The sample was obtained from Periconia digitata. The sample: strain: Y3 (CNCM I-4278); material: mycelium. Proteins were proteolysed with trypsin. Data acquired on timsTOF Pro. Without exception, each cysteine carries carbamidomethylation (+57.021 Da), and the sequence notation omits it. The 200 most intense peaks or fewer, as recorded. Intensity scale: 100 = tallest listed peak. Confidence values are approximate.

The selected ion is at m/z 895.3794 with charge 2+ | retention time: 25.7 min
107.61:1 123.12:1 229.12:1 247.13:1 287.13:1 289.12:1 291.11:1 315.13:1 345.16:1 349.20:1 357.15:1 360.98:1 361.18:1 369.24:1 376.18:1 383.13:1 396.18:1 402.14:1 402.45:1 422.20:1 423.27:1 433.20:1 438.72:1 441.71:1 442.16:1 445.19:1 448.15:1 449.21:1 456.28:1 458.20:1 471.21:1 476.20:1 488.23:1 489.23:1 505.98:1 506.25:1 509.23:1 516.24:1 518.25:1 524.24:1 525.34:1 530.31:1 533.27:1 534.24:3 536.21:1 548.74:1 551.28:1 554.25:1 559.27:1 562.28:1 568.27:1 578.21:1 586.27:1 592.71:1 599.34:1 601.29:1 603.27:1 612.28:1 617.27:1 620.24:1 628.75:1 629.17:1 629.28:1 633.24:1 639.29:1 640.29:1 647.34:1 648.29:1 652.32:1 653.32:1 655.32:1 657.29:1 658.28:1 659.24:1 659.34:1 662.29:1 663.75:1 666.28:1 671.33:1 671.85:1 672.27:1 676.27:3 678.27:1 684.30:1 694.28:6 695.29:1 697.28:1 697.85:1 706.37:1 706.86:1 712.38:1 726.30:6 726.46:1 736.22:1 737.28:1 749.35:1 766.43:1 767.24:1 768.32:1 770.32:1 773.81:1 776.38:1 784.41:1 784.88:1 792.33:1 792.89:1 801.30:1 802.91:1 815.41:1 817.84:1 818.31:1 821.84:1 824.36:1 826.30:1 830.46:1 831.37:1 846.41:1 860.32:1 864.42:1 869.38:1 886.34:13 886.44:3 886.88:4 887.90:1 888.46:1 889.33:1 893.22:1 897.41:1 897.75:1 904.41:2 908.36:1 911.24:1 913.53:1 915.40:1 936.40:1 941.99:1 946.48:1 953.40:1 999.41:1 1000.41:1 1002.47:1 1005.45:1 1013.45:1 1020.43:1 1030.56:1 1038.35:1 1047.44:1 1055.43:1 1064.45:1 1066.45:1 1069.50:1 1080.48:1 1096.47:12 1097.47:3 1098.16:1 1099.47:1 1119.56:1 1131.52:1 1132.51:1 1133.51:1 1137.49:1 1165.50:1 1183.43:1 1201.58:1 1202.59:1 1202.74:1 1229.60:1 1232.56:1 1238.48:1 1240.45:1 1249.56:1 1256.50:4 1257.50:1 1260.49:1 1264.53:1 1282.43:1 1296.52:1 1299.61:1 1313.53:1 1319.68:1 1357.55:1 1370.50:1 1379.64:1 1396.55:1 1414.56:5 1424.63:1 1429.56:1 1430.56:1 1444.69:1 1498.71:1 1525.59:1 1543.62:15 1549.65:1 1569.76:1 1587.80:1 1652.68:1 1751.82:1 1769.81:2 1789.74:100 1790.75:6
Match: FVEGTCPLCSYDDAR (prob. 90%)
Mods: only the fixed ones | Molecular formula: C75H112N20O27S2 | Monoisotopic mass: 1788.7447 Da | Backbone bonds with an ion: 11 of 14 | Taxon: Periconia digitata | Stretches of unproven order: S10-Y11, D13-R15
Peak labels:
mz,ion
361.18,y(3) +DAR
476.20,y(4) +D
726.30,y(6) +SY
886.34,y(7) +C
999.41,y(8) +L
1096.47,y(9) +P
548.74,y(9)++
1256.50,y(10) +C
628.75,y(10)++
1357.55,y(11) +T
1414.56,y(12) +G
1543.62,y(13) +E
821.84,y(14)++ +V
376.18,b(3) +FVE
433.20,b(4) +G
534.24,b(5) +T
694.28,b(6) +C
904.41,b(8) +PL
1064.45,b(9) +C
1429.56,b(12) +SYD
229.12,y(2)-NH3
458.20,y(4)-H2O
1238.48,y(10)-H2O
620.24,y(10)-NH3++
1396.55,y(12)-H2O
1525.59,y(13)-H2O
516.24,b(5)-H2O
676.27,b(6)-H2O
1296.52,b(11)-H2O
886.88,precursor-NH3++
1789.74,precursor
448.15,int(EGTC)
695.29,b(6) isotope
1097.47,y(9) isotope
1257.50,y(10) isotope
1430.56,b(12) isotope
1790.75,precursor isotope
Likely co-fragmented peptide: ANPSTTVITESADISQR [z=2] - b(5) 471.21, b(7) 671.33, y(7) 776.38, y(10) 1119.56, y(12) 1319.68